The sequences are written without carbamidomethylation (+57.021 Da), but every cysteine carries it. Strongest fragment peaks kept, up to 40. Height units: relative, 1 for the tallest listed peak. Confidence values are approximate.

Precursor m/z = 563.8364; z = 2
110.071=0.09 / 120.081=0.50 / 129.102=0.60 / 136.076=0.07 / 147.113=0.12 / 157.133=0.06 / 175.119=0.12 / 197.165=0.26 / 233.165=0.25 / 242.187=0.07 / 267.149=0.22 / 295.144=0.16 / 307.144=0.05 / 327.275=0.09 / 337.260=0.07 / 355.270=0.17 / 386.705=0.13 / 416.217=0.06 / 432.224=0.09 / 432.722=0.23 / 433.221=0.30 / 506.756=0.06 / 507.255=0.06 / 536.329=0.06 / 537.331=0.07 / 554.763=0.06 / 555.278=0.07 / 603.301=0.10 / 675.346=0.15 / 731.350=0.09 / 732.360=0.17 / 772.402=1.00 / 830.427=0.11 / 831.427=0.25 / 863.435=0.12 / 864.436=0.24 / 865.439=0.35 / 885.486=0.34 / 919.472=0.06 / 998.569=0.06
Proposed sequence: KILPPASLCK
P(correct): 99%
Formula: C51H91N13O13S
Mass error: +0.2 ppm
Cleavages seen: 7 of 9
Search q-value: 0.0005
Measured neutral mass: 1125.658 Da
Annotation:
y1 147.113
y2 307.144
y4 507.255
y6 675.346
y7 772.402
y7++ 386.705
y8 885.486
y9 998.569
b2 242.187
b3 355.270
y1-H2O 129.102
b3-H2O 337.260
a3 327.275

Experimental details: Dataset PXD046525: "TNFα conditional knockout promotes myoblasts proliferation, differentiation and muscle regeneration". Organism(s): Mus musculus. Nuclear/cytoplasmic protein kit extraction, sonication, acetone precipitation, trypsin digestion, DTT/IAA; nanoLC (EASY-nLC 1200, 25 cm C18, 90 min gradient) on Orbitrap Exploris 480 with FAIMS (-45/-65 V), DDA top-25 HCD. Experimental condition: material: primary myoblasts; genotype: floxed control (Tnf flox); time: 2 days differentiation; extract: cytoplasmic protein fraction. The proteins underwent trypsin digestion. The instrument was Orbitrap Exploris 480, and the fragmentation method was HCD.